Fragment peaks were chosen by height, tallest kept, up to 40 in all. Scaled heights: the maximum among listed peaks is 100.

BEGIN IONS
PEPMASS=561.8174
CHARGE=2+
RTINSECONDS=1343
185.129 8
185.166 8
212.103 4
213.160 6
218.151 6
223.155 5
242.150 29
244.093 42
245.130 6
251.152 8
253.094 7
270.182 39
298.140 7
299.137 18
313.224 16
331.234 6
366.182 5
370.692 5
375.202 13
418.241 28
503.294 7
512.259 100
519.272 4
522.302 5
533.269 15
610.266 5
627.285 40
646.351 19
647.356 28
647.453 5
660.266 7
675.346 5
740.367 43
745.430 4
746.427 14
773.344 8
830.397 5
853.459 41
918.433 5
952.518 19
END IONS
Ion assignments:
  375.20 y3
  512.26 y4
  627.29 y5
  740.37 y6
  370.69 y6++
  853.46 y7
  952.52 y8
  270.18 b3
  610.27 y5-NH3
  185.17 internal-IV-CO
  213.16 internal-IV
  253.09 internal-DH
Putative peptide: GIVLLDHAER (secure)
Modifications: none | Chemical formula: C49H83N15O15 | Theoretical neutral mass: 1121.6193 Da | Observed mass: 1121.620 Da | Order not shown by the fragments: G1-I2, A8-R10

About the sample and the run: Conditions of this sample: organism: Escherichia coli prey with Bdellovibrio bacteriovorus predator; strain: B. bacteriovorus HD100 Δbd0875 on E. coli S17-1; material: empty bdelloplasts enriched by Percoll gradient; genotype: predator deletion of bd0875 (MIDAS adhesin). The peptides result from digestion with trypsin. Spectra from Q Exactive, fragmentation method HCD.